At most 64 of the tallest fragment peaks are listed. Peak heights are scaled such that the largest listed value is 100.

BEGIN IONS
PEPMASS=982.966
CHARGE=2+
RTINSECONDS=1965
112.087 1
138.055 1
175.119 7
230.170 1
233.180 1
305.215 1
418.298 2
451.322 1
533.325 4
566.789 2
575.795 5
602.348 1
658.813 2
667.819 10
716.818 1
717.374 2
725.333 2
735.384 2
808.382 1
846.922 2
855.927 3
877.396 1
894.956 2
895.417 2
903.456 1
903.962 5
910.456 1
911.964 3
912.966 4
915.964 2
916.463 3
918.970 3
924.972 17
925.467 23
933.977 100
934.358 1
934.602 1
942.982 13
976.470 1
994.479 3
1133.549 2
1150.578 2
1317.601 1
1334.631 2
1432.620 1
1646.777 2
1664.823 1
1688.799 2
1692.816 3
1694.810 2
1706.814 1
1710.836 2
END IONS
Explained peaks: 175.119 y1 +R | 808.382 y8 | 895.417 y9 +S | 994.479 y10 +V | 1150.578 y11 +R | 575.795 y11²⁺ | 1432.620 y13 +S(ph)D | 716.818 y13²⁺ | 418.298 b1 +(tmtpro)-L | 533.325 b2 +D | 877.396 y9-H2O | 976.470 y10-H2O | 1133.549 y11-NH3 | 566.789 y11-H2O²⁺ | 1334.631 y13-H3PO4 | 667.819 y13-H3PO4²⁺ | 725.333 y14-H3PO4²⁺ | 602.348 b3-H3PO4 | 717.374 b4-H3PO4 | 1692.816 b14-H3PO4 | 846.922 b14-H3PO4²⁺ | 933.977 precursor-H3PO4²⁺ | 112.087 immonium R-NH3 | 305.215 whole tag
Candidate peptides:
* (tmtpro)-LDS(ph)DRVSSASSTAER, probability 98%
PTMs: a TMTpro tag on the N-terminus and phosphorylation on S3
Chemical formula: C69[13C]7H131N22[15N]2O34P
Monoisotopic mass: 1963.9173 Da
Intensity explained: 61%
Bonds covered: 7 of 14
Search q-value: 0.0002
Source protein: Afadin (AFDN, P55196)
Species: Homo sapiens
Neutral mass: 1963.917 Da
Residues whose order the peaks leave open: S3-D4, S8-E14

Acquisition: Species sampled: Homo sapiens. The sample: strain: HEC-50B; material: cells; time: 12 days culture; extract: phosphopeptides (Fe-NTA enrichment); mixed conditions: wild type and MAPK14 knockout, 2D monolayer and 3D spheroid; fraction: 4. The proteins had been digested by trypsin. Acquisition details: instrument Orbitrap Exploris 480, fragmentation HCD.